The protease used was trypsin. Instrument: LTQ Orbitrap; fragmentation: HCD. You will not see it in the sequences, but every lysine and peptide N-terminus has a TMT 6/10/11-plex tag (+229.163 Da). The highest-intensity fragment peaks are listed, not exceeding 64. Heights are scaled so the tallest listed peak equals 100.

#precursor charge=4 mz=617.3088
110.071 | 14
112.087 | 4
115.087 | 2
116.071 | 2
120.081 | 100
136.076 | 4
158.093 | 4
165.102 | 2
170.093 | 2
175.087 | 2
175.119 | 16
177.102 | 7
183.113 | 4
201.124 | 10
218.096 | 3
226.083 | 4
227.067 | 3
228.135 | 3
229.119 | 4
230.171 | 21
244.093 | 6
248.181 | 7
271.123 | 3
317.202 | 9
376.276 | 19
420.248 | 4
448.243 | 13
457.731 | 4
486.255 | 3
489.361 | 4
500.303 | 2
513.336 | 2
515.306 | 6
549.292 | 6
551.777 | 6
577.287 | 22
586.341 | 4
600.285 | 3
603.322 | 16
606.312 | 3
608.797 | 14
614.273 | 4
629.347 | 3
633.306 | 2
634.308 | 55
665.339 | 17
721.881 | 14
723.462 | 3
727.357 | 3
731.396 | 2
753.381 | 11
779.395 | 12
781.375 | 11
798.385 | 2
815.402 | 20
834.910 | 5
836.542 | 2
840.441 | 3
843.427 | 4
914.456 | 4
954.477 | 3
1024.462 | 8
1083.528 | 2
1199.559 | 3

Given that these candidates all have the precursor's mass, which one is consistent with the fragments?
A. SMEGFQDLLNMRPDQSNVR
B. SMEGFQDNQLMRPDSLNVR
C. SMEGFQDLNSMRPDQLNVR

A: SMEGFQDLLNMRPDQSNVR.

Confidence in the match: 0.99
Peak labels: 112.087 (imm R-NH3), 120.081 (imm F), 158.093 (y1-NH3), 175.119 (y1), 201.124 (DL-CO internal), 228.135 (LN internal), 229.119 (DL internal), 230.171 (intact tag), 244.093 (QD internal), 317.202 (b1), 420.248 (a2), 448.243 (b2), 486.255 (y8++), 549.292 (a3), 551.777 (y9++), 577.287 (b3), 600.285 (y10-NH3++), 603.322 (y5), 606.312 (a4), 608.797 (y10++), 634.308 (b4), 665.339 (y11++), 721.881 (y12++), 753.381 (a5), 779.395 (y13++), 781.375 (b5), 815.402 (y7), 834.910 (y14-NH3++), 843.427 (y14++), 954.477 (y8-NH3), 1024.462 (b7), 1199.559 (y10-NH3)